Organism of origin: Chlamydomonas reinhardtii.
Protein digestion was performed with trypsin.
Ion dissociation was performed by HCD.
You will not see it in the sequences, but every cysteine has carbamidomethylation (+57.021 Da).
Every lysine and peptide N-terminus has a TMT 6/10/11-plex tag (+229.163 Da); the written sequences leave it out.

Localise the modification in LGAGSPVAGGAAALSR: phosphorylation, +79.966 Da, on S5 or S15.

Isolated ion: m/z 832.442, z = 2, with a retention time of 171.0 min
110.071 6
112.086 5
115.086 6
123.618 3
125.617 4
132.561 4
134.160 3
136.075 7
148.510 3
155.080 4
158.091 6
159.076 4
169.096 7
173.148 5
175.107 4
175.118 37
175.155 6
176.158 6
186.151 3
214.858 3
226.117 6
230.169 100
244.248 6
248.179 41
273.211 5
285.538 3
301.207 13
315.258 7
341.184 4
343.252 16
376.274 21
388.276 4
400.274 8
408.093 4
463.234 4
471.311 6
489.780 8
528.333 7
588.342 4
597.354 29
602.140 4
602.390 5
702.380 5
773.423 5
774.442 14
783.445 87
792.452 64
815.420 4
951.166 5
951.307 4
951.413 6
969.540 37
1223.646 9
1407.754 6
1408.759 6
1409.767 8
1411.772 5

So it is S5: LGAGS[+79.9663]PVAGGAAALSR. Putting the modification on S5 matches y8 at 702.380, y9 at 773.423 and y11 at 969.540; putting it on S15 does not.

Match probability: 99%
Assignments:
y1 +R 175.12
y6 588.34
y8 +GG 702.38
y9 +A 773.42
y11 +PV 969.54
b1 +L 343.25
b2 +G 400.27
b3 +A 471.31
b4 +G 528.33
y1-NH3 158.09
y15-H3PO4 1223.65
b5-H3PO4 597.35
a1 315.26
precursor-H3PO4²⁺ 783.45
immonium R-NH3 112.09
tag ion 230.17